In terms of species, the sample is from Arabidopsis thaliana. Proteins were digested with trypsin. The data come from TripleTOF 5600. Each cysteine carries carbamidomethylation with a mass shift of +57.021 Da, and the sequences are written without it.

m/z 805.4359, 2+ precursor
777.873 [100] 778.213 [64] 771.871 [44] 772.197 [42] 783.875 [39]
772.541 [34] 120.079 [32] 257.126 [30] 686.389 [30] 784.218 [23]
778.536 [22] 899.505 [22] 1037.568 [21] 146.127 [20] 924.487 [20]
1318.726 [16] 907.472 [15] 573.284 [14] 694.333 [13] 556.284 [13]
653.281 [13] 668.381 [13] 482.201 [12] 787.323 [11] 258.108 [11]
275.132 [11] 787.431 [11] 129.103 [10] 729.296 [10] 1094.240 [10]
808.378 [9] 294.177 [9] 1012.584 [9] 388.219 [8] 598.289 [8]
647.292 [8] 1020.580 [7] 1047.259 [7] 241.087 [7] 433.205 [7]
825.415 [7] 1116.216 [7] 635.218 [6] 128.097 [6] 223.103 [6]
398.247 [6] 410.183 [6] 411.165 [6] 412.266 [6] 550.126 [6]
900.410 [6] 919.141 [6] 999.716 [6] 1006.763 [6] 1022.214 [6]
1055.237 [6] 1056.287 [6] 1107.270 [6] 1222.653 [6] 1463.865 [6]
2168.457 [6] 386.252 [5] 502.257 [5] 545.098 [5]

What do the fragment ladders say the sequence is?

From precursor m/z 805.4359 and charge 2+, the neutral mass comes to 1608.857 Da.

Reading from the C-terminal end, the y series starts at water plus a proton (19.018):
y2 275.132: +256.114 = tentatively Q + Q
y3 388.219: +113.087 = L/I
y4 502.257: +114.038 = N
y6 686.389: +184.132 = tentatively A + L/I, order unknown
y8 899.505: +213.116 = tentatively G + R, or N + V, order unknown
y9 1012.584: +113.079 = L/I
MH+ minus the last y ion: 597.28 = unidentified residues

Starting from a proton (1.007), the b series reads from the N-terminus:
b 598.289: +597.282 = unidentified residues
b 825.415: +227.126 = tentatively A + R, or L/I + N, or Q + V, order unknown
b 924.487: +99.072 = V
b 1037.568: +113.081 = L/I
b 1222.653: +185.085 = tentatively A + N, or G + Q, order unknown
Subtracting water and the last b ion from MH+: 369.20 = unidentified residues

Given the precursor mass, the b ion at 825.415 and the y ion at 899.505 break bonds that are 114.05 apart: N
Given the precursor mass, the b ion at 1037.568 and the y ion at 502.257 break bonds that are 71.05 apart: A

These singly charged ions give only part of the sequence: [597.282]LNVLANL[256.114]. Each L may be isoleucine.

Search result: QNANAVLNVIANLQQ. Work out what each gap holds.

The gap of 597.282 is QNANAV, calculated 597.287.
The gap of 256.114 is QQ, calculated 256.117.
Whole peptide: calculated 1608.858 Da, measured 1608.857.

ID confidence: 0.98
Annotated peaks:
258.108: y2-NH3
275.132: y2
388.219: y3
410.183: b4-H2O
411.165: b4-NH3
482.201: b5-NH3
502.257: y4
556.284: y5-NH3
598.289: b6
686.389: y6
825.415: b8
899.505: y8
907.472: b9-NH3
924.487: b9
1012.584: y9
1037.568: b10
1222.653: b12
1318.726: b13-NH3